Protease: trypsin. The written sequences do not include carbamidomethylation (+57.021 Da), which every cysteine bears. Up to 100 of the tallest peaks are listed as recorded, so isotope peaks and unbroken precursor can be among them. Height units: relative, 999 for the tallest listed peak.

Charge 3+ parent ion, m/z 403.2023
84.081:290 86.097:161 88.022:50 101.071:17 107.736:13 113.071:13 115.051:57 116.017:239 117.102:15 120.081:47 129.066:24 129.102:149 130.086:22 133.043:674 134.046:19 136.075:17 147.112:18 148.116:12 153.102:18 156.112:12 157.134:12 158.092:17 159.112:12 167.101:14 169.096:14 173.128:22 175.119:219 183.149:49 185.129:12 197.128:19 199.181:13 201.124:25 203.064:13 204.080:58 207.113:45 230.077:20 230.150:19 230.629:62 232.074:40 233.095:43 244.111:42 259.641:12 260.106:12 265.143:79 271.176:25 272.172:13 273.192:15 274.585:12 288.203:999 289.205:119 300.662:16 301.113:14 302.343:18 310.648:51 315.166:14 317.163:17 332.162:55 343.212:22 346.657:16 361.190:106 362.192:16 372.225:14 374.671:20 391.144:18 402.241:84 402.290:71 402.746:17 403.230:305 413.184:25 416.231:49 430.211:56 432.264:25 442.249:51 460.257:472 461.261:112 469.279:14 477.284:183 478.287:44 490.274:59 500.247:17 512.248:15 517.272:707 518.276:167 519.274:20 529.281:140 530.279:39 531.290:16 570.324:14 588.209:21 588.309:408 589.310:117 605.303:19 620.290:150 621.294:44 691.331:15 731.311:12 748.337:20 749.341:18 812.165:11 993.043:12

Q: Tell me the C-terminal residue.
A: Arginine [R].

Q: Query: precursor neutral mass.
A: 1206.585 Da, which is the difference m/z − 1.00728 multiplied by 3.

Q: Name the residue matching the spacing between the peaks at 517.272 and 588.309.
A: The gap is 71.037, which matches alanine (A), residue mass 71.037.

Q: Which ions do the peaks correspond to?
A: 175.119 -> y1 | 288.203 -> y2 | 517.272 -> y5 | 588.309 -> y6 | 230.150 -> b2 | 361.190 -> b3 | 460.257 -> b4 | 230.629 -> b4++ | 620.290 -> b5 | 310.648 -> b5++ | 691.331 -> b6 | 748.337 -> b7 | 158.092 -> y1-NH3 | 271.176 -> y2-NH3 | 500.247 -> y5-NH3 | 442.249 -> b4-H2O | 731.311 -> b7-NH3 | 432.264 -> a4 | 101.071 -> int. AG-CO | 115.051 -> int. GG | 129.066 -> int. AG | 204.080 -> int. CA-CO | 230.077 -> int. GGD | 232.074 -> int. CA | 233.095 -> int. TM | 260.106 -> int. VC | 301.113 -> int. AGGD | 332.162 -> int. TMV | 391.144 -> int. MVC | 84.081 -> imm. K-NH3 | 86.097 -> imm. L/I | 133.043 -> imm. C(cam) | 134.046 -> imm. C(cam) iso1 | 289.205 -> y2 iso1 | 362.192 -> b3 iso1 | 461.261 -> b4 iso1 | 518.276 -> y5 iso1 | 589.310 -> y6 iso1 | 621.294 -> b5 iso1 | 749.341 -> b7 iso1

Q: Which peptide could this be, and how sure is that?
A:
1) KTMVCAGGDIR 0.99

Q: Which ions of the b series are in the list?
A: b2, b3, b4, b5, b6 and b7.